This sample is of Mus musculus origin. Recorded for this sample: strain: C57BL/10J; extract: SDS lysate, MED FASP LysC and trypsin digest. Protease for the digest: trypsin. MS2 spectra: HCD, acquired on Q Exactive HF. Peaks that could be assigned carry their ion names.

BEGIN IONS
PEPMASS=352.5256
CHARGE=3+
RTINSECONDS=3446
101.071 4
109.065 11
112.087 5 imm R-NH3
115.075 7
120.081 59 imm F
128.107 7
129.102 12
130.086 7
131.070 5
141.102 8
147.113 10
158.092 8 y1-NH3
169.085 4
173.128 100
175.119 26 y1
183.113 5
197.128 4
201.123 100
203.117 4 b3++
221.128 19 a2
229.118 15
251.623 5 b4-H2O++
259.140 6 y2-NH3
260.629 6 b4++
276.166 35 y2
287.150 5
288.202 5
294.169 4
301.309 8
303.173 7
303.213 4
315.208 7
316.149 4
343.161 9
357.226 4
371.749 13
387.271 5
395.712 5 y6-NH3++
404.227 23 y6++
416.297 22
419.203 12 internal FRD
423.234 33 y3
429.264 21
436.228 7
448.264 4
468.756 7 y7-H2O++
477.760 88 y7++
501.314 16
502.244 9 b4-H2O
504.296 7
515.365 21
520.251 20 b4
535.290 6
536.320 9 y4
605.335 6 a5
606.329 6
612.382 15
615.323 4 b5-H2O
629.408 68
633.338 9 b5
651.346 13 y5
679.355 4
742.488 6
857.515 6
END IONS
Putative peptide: TFRDLFTR (99%)
Modified residues: none | Calculated mass: 1054.5560 Da | Share of listed intensity explained: 41% | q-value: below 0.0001 | Species: Mus musculus | Observed mass: 1054.555 Da
Probably mixed in: SLDINVLRK [z=3] - 147.11 -> y1, 201.12 -> b2, 303.21 -> y2, 316.15 -> b3, 416.30 -> y3, 515.37 -> y4, 629.41 -> y5, 742.49 -> y6, 857.52 -> y7